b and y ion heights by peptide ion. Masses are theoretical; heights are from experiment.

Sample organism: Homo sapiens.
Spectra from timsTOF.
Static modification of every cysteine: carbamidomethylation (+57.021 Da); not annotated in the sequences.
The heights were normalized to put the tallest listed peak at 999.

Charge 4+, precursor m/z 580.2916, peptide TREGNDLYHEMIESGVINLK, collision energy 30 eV
258.156 38 b2
260.197 39 y2
293.700 76 y5++
322.211 105 y6++
337.149 58 b6++
365.727 60 y7++
374.240 214 y3
430.248 46 y8++
444.220 80 b4
475.222 13 b8++
487.324 340 y4
543.752 125 b9++
558.263 65 b5
586.392 115 y5
608.273 999 b10++
643.414 336 y6
673.290 165 b6
673.793 569 b11++
730.335 44 b12++
730.446 444 y7
766.893 53 y13++
786.374 80 b7
794.857 181 b13++
838.373 103 b14++
859.488 99 y8
866.883 43 b15++
916.418 53 b16++
949.437 102 b8
972.572 42 y9
1086.496 30 b9
1086.523 22 b19++
1232.656 35 y11
1346.579 49 b11

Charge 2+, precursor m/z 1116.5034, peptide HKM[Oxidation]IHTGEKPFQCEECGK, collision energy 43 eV
663.340 999 b5
821.409 574 b7
1078.546 386 b9
1154.460 475 y9
1282.555 455 y10

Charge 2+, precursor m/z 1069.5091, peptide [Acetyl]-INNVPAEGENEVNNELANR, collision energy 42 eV
289.162 825 y2
360.199 484 y3
384.188 590 b3
473.283 931 y4
483.256 818 b4
580.309 999 b5
602.326 825 y5
651.346 507 b6
716.369 379 y6
780.389 613 b7
830.411 500 y7
929.480 878 y8
1058.522 280 y9
1080.496 545 b10
1172.565 568 y10
1209.538 348 b11
1308.607 265 b12
1655.762 250 y15

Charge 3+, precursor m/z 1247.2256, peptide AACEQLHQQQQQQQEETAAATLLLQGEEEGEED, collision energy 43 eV
707.237 651 y6
893.301 720 y8
1021.359 314 y9
1068.972 999 b18++
1461.659 871 y13

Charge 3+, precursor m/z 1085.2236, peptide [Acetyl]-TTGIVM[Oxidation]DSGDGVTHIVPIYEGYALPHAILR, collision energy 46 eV
353.722 999 y6++
401.287 707 y3
415.219 649 b4
472.324 379 y4
514.287 328 b5
609.383 394 y5
620.346 685 y11++
701.878 948 y12++
706.436 408 y6
806.946 671 y14++
819.520 460 y7
856.480 671 y15++
890.557 277 y8
1053.620 817 y9
1110.642 897 y10
1182.557 394 b22++
1427.192 547 b27++

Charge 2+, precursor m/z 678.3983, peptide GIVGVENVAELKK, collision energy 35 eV
270.181 190 b3
275.208 207 y2
327.203 127 b4
388.292 554 y3
426.271 94 b5
517.334 257 y4
555.314 166 b6
588.372 484 y5
669.357 177 b7
687.440 349 y6
768.425 146 b8
801.483 452 y7
839.462 78 b9
930.525 999 y8
968.505 100 b10
1029.594 140 y9
1081.589 175 b11
1086.615 567 y10
1185.684 92 y11
1209.684 139 b12